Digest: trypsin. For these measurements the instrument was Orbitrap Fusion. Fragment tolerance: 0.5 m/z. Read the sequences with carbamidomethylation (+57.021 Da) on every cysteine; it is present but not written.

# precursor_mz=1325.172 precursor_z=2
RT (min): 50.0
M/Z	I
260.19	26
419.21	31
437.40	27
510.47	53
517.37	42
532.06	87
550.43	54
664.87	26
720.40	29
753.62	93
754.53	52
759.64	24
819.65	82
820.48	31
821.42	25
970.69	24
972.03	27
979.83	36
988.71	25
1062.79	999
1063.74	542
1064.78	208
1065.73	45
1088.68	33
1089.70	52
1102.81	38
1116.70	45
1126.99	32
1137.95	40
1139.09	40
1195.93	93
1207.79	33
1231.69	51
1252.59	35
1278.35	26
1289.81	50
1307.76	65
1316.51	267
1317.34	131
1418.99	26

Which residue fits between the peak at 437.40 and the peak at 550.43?
The peaks are 113.03 apart, matching leucine or isoleucine (L/I) with residue mass 113.08.

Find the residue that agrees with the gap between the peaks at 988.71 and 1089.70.
The spacing of 100.99 matches threonine (T), whose residue mass is 101.05.

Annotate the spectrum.
260.19 y2; 419.21 b4-H2O; 437.40 b4; 517.37 y5; 550.43 b5; 759.64 y7; 970.69 y9-H2O; 988.71 y9; 1088.68 a10; 1089.70 y10; 1116.70 b10; 1195.93 b22^2; 1231.69 b11; 1289.81 y12; 1316.51 precursor-H2O^2

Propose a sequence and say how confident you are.
VHTVLISTQHDETVTNDEIAADLK (prob. 99%)

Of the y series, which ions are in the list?
y2, y5, y7, y9, y10 and y12.

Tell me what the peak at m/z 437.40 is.
The ion at m/z 437.40 is b4, corresponding to the first 4 residues (VHTV), charge 1+.

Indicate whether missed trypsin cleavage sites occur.
Zero.